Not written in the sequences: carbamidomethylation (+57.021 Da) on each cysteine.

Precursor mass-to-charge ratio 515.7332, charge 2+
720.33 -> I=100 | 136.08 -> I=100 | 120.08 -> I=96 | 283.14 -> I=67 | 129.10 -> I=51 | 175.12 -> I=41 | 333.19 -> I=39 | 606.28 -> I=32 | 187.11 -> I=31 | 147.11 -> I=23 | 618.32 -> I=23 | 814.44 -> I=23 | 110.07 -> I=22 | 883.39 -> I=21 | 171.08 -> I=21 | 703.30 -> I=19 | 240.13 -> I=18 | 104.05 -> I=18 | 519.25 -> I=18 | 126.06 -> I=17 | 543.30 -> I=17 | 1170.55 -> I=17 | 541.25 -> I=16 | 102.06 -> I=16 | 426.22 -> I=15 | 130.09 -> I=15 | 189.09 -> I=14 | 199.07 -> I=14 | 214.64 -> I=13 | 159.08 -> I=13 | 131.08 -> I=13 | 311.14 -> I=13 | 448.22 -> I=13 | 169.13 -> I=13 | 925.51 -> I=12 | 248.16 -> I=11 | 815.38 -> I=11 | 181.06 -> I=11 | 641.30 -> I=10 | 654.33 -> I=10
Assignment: FYNSADGTR
Match probability: 99%
Modified residues: none; Elemental formula: C44H63N13O16; Precursor error: +0.3 ppm; Cleavages seen: 7 of 8; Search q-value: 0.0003; Protein: Prolyl endopeptidase (Tb10.6k15.2520, Q38AG2); Protein positions: 437-445; Residues the ladder does not order: G7-T8
Fragment annotation:
720.33 → y(7)
136.08 → imm(Y)
120.08 → imm(F)
283.14 → a(2)
175.12 → y(1)
333.19 → y(3)
606.28 → y(6)
883.39 → y(8)
703.30 → y(7)-NH3
519.25 → y(5)
159.08 → int(SA)
131.08 → int(SA-CO)
311.14 → b(2)
448.22 → y(4)

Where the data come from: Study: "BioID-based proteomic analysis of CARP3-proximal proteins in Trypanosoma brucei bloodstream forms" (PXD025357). In terms of species, the sample is from Trypanosoma brucei. Sample details: material: cells; time: bloodstream form. The enzyme used for digestion was trypsin. The data come from Q Exactive. Multiply charged fragments may be listed at their singly charged m/z, since the data were charge-deconvoluted.